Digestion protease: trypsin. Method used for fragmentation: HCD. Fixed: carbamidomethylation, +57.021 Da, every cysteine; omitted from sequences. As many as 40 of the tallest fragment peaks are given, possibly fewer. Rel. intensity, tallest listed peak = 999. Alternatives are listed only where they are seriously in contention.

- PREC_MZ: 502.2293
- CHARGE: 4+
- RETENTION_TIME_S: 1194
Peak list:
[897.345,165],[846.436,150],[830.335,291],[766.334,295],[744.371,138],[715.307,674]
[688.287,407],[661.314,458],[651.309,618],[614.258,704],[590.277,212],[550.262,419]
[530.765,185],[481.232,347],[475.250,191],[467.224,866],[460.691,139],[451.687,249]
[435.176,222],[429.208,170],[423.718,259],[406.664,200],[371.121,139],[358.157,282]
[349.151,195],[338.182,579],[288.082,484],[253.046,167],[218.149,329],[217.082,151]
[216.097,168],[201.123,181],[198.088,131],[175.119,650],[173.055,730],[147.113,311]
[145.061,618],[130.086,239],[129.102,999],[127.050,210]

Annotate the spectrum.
{"y1 +K": 147.11, "y2 +A": 218.15, "y5 +GAE": 475.25, "y6 +D": 590.28, "y7 +A": 661.31, "y9 +GK": 846.44, "y9++": 423.72, "y10++ +D": 481.23, "y11++ +V": 530.77, "b5": 429.21, "b8 +GSD": 688.29, "b16++": 766.33, "y1-H2O": 129.10, "y1-NH3": 130.09, "y2-NH3": 201.12}

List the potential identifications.
KGAGDGSDEEVDGKADGAEAK
Assignment confidence: 0.99